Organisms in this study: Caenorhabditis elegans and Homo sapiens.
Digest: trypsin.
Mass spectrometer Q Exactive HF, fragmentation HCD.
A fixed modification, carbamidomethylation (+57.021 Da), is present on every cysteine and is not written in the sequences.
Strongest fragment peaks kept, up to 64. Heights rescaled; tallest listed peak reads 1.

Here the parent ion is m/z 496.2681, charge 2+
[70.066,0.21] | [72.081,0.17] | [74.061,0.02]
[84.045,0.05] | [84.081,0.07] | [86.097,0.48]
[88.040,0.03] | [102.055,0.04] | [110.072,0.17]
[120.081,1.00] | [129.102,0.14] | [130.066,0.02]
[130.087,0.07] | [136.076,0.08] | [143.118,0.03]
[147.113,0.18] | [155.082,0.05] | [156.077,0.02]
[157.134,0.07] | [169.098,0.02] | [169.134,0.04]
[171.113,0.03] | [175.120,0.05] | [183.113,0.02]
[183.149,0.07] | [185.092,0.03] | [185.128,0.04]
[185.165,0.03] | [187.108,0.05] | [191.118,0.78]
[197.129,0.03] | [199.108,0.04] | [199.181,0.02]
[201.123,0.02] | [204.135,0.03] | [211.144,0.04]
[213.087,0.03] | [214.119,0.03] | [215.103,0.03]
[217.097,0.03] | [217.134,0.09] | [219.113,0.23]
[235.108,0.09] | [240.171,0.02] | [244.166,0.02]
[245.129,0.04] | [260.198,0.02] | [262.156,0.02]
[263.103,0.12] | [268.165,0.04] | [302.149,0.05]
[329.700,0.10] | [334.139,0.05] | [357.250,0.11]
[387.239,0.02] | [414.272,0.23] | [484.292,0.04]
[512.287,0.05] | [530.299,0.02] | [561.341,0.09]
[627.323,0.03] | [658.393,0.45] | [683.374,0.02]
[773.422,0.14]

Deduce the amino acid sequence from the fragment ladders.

The 2+ precursor at m/z 496.2681 corresponds to a neutral mass of 990.522 Da.

With water plus a proton (19.018) as the starting point, the y ladder from the C-terminus reads:
y1 147.113: +128.095 = K
y2 260.198: +113.085 = L/I
y3 357.250: +97.052 = P
y4 414.272: +57.022 = G
y5 561.341: +147.069 = F
y6 658.393: +97.052 = P
y7 773.422: +115.029 = D
Subtracting the last y ion from MH+: 218.11 = a gap (could be A + F, in either order)

We read the b series from the N-terminus, starting from a proton (1.007):
b2 219.113: +218.106 = a gap (could be A + F, in either order)
b3 334.139: +115.026 = D

That gives [gap 218.106]DPFGPLK; these steps do not settle the rest. Each L may be isoleucine.

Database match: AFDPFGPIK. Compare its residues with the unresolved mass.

218.106 Da is AF, whose residues add up to 218.106.
The peptide's calculated mass is 990.517 Da.

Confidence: 99%
Ions assigned: 70.07 (imm. P) | 84.08 (imm. K-NH3) | 86.10 (imm. L/I) | 88.04 (imm. D) | 120.08 (imm. F) | 129.10 (y1-H2O) | 130.09 (y1-NH3) | 147.11 (y1) | 155.08 (int(GP)) | 183.15 (int(PI-CO)) | 185.09 (int(DP-CO)) | 191.12 (a2) | 211.14 (int(PI)) | 213.09 (int(DP)) | 217.13 (int(PF-CO)) | 219.11 (b2) | 235.11 (int(FD-CO)) | 245.13 (int(PF)) | 260.20 (y2) | 263.10 (int(FD)) | 268.17 (int(GPI)) | 302.15 (int(PFG)) | 329.70 (y6++) | 334.14 (b3) | 357.25 (y3) | 414.27 (y4) | 512.29 (int(PFGPI)) | 561.34 (y5) | 658.39 (y6) | 773.42 (y7)